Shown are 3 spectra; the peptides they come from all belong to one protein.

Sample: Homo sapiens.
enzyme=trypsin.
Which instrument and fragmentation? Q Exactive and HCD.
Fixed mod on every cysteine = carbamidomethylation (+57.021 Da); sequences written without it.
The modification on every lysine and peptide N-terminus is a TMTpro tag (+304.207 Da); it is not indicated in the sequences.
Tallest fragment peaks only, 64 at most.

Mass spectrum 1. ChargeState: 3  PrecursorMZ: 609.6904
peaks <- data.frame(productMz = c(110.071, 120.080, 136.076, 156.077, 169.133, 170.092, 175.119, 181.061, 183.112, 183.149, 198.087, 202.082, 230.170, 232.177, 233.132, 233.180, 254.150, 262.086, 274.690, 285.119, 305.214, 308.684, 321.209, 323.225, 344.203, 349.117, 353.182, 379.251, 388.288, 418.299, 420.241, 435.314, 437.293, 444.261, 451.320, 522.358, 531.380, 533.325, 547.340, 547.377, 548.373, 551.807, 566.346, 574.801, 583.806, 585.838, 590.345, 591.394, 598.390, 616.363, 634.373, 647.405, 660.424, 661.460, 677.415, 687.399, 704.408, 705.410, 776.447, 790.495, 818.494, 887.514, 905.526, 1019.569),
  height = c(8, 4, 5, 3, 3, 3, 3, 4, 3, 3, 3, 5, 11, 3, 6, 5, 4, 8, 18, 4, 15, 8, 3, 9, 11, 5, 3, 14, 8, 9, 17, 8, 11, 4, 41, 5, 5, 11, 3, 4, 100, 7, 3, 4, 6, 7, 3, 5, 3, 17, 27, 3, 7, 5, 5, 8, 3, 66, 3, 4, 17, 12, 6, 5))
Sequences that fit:
1. DLTALSNM(+15.99)LPK [0.99]
Matched peaks: y2 = 548.373; b4 = 705.410; y1 = 451.320; b3 = 634.373; y2++ = 274.690; b3-H2O = 616.363; b1 = 420.241; b5 = 818.494; cleaved tag = 305.214; b6-H2O = 887.514; b2 = 533.325; b4-H2O = 687.399; int. NM(+15.99) = 262.086; b6 = 905.526; a4 = 677.415; int. SNM(+15.99) = 349.117; y3 = 661.460; int. SN = 202.082; b7 = 1019.569; a5 = 790.495; y10++ = 704.408

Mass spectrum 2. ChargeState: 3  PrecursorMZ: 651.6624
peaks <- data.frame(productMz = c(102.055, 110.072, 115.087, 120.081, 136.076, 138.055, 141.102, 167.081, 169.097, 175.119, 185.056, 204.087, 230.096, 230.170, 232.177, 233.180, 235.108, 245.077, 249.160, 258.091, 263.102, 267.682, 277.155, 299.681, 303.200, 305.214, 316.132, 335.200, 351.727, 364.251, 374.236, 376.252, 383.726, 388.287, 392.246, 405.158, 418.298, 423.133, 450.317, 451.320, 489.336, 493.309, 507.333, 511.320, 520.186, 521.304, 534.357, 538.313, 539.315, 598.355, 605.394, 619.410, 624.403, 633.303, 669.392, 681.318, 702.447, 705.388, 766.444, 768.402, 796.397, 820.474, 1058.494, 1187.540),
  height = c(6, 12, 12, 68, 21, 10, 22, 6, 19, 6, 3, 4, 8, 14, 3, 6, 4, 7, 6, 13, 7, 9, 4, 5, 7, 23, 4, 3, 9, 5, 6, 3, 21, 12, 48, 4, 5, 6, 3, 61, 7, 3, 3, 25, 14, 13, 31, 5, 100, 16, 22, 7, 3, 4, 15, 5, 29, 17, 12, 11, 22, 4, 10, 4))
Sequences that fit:
1. SFPCFDEPAM(+15.99)K [0.99]
Matched peaks: b2 = 539.315; immonium F = 120.081; y1 = 451.320; b1 = 392.246; y2-CH4SO = 534.357; y4-CH4SO = 702.447; a2 = 511.320; cleaved tag = 305.214; y3-CH4SO = 605.394; int. PA-CO = 141.102; b4 = 796.397; y4++ = 383.726; int. PA = 169.097; y2 = 598.355; y3 = 669.392; int. PCFD = 520.186; int. PC = 258.091; b2-H2O = 521.304; y4 = 766.444; a4 = 768.402; b6 = 1058.494; y4-CH4SO++ = 351.727; y2-CH4SO++ = 267.682; int. PC-CO = 230.096; int. FD = 263.102; int. DE = 245.077; y3-CH4SO++ = 303.200; int. CFD = 423.133; immonium E = 102.055; a1 = 364.251; y2++ = 299.681; int. PAM(+15.99) = 316.132; b7 = 1187.540; int. FPC = 405.158; int. FD-CO = 235.108; y3++ = 335.200

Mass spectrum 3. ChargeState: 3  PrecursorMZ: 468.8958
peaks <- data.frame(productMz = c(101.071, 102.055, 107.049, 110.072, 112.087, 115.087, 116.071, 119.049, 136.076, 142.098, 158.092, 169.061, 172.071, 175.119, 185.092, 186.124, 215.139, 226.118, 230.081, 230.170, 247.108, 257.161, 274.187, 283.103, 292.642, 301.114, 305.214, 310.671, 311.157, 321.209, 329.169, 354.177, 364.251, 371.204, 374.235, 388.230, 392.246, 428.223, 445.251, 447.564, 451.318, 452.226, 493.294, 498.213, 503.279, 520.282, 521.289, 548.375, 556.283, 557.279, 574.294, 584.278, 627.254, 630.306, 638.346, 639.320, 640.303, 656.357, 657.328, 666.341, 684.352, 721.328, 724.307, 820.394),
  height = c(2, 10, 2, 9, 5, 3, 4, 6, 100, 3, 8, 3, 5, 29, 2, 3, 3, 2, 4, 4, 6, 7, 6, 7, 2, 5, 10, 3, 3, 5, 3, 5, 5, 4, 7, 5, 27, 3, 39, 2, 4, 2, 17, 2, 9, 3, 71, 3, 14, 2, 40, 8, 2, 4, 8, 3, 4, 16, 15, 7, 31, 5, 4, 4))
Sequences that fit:
1. SEYM(+15.99)EGNVR [0.99]
Matched peaks: immonium Y = 136.076; b2 = 521.289; y5 = 574.294; y4 = 445.251; b3 = 684.352; y1 = 175.119; b1 = 392.246; a2 = 493.294; a3 = 656.357; y6-CH4SO = 657.328; y5-H2O = 556.283; immonium E = 102.055; cleaved tag = 305.214; b2-H2O = 503.279; y1-NH3 = 158.092; b3-H2O = 666.341; y2-NH3 = 257.161; int. EGN-H2O = 283.103; y2 = 274.187; immonium R-NH3 = 112.087; int. EGN = 301.114; y6 = 721.328; a1 = 364.251; y3 = 388.230; int. GN = 172.071; y3-NH3 = 371.204; y7-CH4SO = 820.394; y4-NH3 = 428.223; prec-CH4SO+++ = 447.564; y8-H2O++ = 498.213

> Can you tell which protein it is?
Aminopeptidase N (ANPEP, P15144).

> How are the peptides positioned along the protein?
SEYMEGNVR (196-204), SFPCFDEPAMK (220-230), DLTALSNMLPK (242-252).

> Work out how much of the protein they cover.
Coverage 3% (31/967 residues).